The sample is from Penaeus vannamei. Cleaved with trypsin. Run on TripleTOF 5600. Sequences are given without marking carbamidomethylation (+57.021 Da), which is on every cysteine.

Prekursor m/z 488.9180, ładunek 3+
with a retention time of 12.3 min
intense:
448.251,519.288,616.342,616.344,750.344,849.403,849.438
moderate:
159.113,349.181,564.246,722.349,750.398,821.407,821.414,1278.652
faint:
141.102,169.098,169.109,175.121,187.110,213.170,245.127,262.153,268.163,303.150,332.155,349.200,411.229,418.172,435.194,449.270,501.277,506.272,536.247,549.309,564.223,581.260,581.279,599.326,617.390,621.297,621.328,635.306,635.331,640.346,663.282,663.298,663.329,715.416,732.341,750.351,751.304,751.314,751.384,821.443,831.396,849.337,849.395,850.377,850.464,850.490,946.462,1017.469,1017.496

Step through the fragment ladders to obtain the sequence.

The neutral mass calculated from the precursor m/z 488.9180 and charge 3+ is 1463.732 Da.

Series: y; read from: C-terminus; start: water plus a proton (19.018):
y1 175.121: +156.103 = R
y2 262.153: +87.032 = S
y3 349.181: +87.028 = S
y4 448.251: +99.070 = V
y5 519.288: +71.037 = A
y6 616.342: +97.054 = P
y7 715.416: +99.074 = V
y(n) 1278.652: +563.236 = residues not identified by this step
Delta (MH+ - last y): 186.09 = a gap that fits W, or S + V (order open)

For the b series, read from the N-terminus and start from a proton (1.007):
b2 187.110: +186.103 = a gap that fits S + V (order open)
b4 506.272: +319.162 = a gap that fits R + Y (order open)
b5 621.297: +115.025 = D
b6 750.344: +129.047 = E
b7 849.403: +99.059 = V
b8 946.462: +97.059 = P
b9 1017.496: +71.034 = A

Reading, N- to C-terminus: (186.103 Da)(319.162 Da)DEVPAVSSR (unresolved stretches are given as masses).

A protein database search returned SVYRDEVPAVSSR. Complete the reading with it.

The gap of 186.103 is SV, calculated 186.100.
The gap of 319.162 is YR, calculated 319.164.
Its calculated mass is 1463.737 Da, and the precursor gives 1463.732.

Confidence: firm, 99%
Matched peaks: 616.342: y6+, 750.344: b6+, 849.403: b7+, 519.288: y5+, 448.251: y4+, 1278.652: y11+, 722.349: a6+, 349.181: y3+, 821.414: a7+, 159.113: a2+, 621.297: b5+, 169.098: b2-H2O+, 187.110: b2+, 1017.496: b9+, 732.341: b6-H2O+, 349.200: y7-H2O++, 946.462: b8+, 332.155: b3-H2O+, 599.326: y6-NH3+, 262.153: y2+, 501.277: y5-H2O+, 245.127: y2-NH3+, 506.272: b4+, 175.121: y1+, 831.396: b7-H2O+, 715.416: y7+